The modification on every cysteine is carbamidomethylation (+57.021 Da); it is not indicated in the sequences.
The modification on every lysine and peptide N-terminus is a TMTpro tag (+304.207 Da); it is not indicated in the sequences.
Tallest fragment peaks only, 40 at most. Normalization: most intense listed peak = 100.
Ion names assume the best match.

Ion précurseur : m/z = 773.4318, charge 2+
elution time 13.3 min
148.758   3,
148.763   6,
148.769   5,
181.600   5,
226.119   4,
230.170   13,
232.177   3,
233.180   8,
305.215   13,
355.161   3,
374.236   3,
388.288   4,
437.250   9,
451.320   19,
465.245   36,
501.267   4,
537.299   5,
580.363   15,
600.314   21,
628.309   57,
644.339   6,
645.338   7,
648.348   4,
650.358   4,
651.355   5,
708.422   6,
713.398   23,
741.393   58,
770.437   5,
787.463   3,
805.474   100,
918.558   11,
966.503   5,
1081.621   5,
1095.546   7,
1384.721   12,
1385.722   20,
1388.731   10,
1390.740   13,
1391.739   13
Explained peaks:
451.320,y1
580.363,y2
708.422,y3
805.474,y4
918.558,y5
1081.621,y6
465.245,b1
628.309,b2
741.393,b3
966.503,b5
1095.546,b6
787.463,y4-H2O
437.250,a1
600.314,a2
713.398,a3
226.119,PQ internal
355.161,PQE internal
305.215,intact tag
Proposed peptide: CYLPQEK - confident
Mods: only the fixed ones
Elemental formula: C57[13C]14H114N12[15N]4O19S
Matched intensity: 71%
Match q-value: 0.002
Species: Mus musculus
Precursor neutral mass: 1544.849 Da
Order taken from the database: none

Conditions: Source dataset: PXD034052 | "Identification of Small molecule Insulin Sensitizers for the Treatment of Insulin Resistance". organism=Mus musculus. Recorded for this sample: multiplex: pooled TMTpro-16plex channels of mixed experimental conditions. The proteins were cleaved with trypsin. Acquisition details: instrument Orbitrap Eclipse, fragmentation HCD.